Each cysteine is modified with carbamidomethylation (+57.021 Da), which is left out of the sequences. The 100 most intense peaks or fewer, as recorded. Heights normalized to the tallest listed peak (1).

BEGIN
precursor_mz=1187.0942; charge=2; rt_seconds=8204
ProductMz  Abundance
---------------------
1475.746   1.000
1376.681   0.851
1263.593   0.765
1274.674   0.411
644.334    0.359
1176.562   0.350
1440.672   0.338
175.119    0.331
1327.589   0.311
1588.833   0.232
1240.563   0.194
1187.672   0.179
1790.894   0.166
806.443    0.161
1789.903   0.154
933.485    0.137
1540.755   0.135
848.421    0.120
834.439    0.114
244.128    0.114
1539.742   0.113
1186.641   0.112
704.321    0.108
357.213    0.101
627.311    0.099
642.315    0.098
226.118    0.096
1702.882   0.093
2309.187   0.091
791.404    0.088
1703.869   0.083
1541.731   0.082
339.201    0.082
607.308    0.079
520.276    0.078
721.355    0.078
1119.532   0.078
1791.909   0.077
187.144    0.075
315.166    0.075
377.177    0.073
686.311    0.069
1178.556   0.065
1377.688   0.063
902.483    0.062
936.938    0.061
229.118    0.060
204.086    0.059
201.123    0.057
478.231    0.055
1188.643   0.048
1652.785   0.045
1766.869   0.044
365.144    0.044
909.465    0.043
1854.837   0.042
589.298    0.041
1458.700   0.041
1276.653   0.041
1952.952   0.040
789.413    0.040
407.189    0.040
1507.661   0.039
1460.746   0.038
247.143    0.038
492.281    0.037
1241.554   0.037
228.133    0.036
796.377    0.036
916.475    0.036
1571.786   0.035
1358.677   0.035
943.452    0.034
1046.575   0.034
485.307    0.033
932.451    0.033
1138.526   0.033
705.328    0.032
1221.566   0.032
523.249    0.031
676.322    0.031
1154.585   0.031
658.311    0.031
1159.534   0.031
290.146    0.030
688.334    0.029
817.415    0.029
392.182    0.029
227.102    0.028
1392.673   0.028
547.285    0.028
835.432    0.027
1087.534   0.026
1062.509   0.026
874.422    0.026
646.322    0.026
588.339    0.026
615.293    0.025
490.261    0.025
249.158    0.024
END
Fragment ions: y1 at 175.119, b2-18 at 226.118, b2-17 at 227.102, b2 at 244.128, y2 at 290.146, internal-SNI at 315.166, b3-18 at 339.201, b3 at 357.213, internal-YSN at 365.144, y3 at 377.177, internal-DLY at 392.182, internal-LYSN at 478.231, y4 at 490.261, a4 at 492.281, b4 at 520.276, y5 at 547.285, b5-18 at 589.298, b5 at 607.308, y6-17 at 627.311, y6 at 644.334, b6-17 at 704.321, b6-17 13C at 705.328, b6 at 721.355, y7 at 791.404, a7 at 806.443, b7-17 at 817.415, b7 at 834.439, b8-17 at 916.475, b9 at 1046.575, y12-64 at 1176.562, y12 at 1240.563, y13-64 at 1263.593, y13 at 1327.589, y14-64 at 1376.681, y14-64 13C at 1377.688, y14 at 1440.672, y15-64 at 1475.746, y15 at 1539.742, y15 13C at 1540.755, y16-64 at 1588.833, y17-64 at 1702.882, y17 at 1766.869, y18-64 at 1789.903, y18-64 13C at 1790.894, y18-64 13C2 at 1791.909
Putative IDs:
1) KDLYSNIVLSGGSTM[Oxidation]FPGISDR, 99%
Calculated mass: 2372.1682 Da
Precursor error: +2.4 ppm
Share of listed intensity explained: 70%
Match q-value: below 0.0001
Precursor neutral mass: 2372.174 Da
Stretches of unproven order: K1-D2, G11-M15

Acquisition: The biological source of the sample is Schistosoma mansoni. Experimental condition: material: male posterior third (back end); time: adult, 45 days after mouse infection; sex: male. The proteins were cleaved with trypsin.